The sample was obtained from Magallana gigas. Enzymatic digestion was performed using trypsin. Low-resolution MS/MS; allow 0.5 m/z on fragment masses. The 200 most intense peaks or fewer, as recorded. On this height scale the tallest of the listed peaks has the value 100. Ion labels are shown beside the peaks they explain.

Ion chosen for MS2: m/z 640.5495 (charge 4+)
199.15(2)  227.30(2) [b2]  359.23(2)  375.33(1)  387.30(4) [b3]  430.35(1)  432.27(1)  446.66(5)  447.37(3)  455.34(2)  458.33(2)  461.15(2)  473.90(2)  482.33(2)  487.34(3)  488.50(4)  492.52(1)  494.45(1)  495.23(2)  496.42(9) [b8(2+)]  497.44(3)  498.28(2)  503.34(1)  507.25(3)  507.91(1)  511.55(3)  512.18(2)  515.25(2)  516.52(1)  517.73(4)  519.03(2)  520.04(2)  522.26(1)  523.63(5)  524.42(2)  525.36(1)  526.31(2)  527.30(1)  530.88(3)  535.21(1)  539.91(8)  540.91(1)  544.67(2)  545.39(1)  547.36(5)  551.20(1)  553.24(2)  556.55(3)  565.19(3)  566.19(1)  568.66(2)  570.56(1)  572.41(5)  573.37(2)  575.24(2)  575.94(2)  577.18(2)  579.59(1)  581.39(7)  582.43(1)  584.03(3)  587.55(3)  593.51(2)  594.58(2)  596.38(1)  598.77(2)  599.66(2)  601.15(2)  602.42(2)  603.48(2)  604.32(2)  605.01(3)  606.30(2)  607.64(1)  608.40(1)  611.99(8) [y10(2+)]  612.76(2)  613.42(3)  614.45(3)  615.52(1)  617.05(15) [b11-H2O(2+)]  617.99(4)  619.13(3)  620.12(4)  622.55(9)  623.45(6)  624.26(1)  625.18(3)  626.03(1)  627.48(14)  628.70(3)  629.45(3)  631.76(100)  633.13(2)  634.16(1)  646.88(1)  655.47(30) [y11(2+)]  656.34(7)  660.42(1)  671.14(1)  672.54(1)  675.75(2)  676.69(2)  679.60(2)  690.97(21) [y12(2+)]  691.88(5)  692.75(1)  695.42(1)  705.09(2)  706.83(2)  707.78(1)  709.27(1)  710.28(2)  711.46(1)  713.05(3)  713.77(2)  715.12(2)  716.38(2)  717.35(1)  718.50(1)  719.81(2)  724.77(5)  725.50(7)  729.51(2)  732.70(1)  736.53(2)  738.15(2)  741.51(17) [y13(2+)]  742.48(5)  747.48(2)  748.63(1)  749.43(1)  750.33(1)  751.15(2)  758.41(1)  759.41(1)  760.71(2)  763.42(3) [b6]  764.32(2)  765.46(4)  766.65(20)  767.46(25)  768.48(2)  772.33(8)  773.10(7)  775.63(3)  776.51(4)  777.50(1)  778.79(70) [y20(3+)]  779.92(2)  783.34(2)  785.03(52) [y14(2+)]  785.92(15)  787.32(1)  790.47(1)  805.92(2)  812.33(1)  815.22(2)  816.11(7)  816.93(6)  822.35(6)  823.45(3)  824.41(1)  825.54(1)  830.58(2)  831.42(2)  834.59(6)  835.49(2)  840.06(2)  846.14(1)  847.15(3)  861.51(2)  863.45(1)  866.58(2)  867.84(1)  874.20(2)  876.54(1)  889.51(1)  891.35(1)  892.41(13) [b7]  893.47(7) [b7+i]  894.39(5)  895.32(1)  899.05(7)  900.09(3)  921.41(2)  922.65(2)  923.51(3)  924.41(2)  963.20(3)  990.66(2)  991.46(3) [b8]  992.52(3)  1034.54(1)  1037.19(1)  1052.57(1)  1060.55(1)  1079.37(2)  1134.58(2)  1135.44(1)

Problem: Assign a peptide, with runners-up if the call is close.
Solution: ILC(cam)TFQEVSTASEDDLSHDHVR
Match confidence: 99%

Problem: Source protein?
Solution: NCK-interacting protein with SH3 domain (CGI_10018668, K1QU17), residues 387 to 408; the same sequence is also encoded elsewhere (other genes: 1).

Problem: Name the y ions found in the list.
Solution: y10, y11, y12, y13, y14 and y20.

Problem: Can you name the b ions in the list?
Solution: b2, b3, b6, b7 and b8.